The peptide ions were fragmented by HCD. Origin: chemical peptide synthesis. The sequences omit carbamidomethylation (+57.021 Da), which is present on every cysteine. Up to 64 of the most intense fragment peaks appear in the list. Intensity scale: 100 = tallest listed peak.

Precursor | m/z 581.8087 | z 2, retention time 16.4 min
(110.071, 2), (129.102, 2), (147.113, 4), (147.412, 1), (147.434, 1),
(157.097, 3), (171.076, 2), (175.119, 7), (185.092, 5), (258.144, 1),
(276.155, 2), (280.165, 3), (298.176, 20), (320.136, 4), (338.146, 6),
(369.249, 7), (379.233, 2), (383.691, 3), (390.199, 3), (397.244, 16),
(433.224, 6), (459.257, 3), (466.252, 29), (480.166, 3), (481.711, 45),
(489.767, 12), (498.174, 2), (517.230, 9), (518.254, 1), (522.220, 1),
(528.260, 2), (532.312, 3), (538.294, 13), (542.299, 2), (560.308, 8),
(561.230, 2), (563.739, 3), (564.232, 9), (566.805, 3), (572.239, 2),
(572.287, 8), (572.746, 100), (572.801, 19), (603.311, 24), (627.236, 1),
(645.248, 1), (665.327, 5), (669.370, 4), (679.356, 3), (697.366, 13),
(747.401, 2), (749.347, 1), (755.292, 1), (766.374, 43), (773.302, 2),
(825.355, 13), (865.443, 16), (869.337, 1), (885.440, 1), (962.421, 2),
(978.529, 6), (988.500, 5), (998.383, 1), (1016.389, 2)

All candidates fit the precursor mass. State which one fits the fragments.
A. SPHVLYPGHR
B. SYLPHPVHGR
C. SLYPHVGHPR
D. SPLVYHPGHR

Option D, SPLVYHPGHR.

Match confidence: 99%
Peak annotations: imm. H = 110.07, a2 = 157.10, y1 = 175.12, b2 = 185.09, b3-H2O = 280.17, b3 = 298.18, a4 = 369.25, b4-H2O = 379.23, y6²⁺ = 383.69, b4 = 397.24, y7²⁺ = 433.22, y4 = 466.25, y8²⁺ = 489.77, a5 = 532.31, y9²⁺ = 538.29, b5-H2O = 542.30, b5 = 560.31, precursor-H2O²⁺ = 572.80, y5 = 603.31, a6 = 669.37, b6-H2O = 679.36, b6 = 697.37, y6-NH3 = 749.35, y6 = 766.37, y7 = 865.44, y8 = 978.53, b9 = 988.50